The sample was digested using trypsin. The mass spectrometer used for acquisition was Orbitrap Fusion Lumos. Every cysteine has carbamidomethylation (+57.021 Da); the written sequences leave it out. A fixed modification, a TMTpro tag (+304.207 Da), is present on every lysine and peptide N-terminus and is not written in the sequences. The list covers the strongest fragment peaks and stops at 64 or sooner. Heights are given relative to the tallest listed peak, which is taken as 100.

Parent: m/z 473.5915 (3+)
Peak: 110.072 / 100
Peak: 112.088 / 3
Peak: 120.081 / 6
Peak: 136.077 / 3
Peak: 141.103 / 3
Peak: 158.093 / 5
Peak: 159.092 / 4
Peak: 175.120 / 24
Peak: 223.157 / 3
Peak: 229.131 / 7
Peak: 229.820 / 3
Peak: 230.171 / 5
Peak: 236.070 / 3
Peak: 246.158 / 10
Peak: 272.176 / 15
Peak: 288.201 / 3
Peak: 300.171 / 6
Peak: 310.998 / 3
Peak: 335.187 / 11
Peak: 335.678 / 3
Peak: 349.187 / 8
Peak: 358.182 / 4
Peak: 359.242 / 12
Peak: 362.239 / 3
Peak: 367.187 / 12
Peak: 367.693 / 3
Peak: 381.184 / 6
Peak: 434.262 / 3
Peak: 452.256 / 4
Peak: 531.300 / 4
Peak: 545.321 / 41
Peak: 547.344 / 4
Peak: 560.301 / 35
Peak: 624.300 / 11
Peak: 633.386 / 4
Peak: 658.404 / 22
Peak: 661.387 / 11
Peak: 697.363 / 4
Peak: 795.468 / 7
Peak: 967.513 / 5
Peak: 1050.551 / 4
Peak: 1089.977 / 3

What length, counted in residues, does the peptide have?
9 residues in total.

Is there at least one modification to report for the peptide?
Modified: yes (oxidation on M1).

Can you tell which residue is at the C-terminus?
The residue is arginine (R).

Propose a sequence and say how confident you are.
M[+15.9949]GDHLWIAR
P(correct): 0.99

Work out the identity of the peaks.
110.072	imm. H
545.321	y4+
560.301	b3-CH4SO+
175.120	y1+
658.404	y5+
272.176	internal LW-CO
359.242	y3+
624.300	b3+
246.158	y2+
229.131	y2-NH3+
795.468	y6+
300.171	internal LW
381.184	b4++
967.513	y8+
158.093	y1-NH3+
452.256	b1+
159.092	imm. W
697.363	b4-CH4SO+
112.088	imm. R-NH3

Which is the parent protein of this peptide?
Glutamine synthetase (Glul, P15105), residues 214 to 222.

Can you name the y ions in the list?
y1, y2, y3, y4, y5, y6 and y8.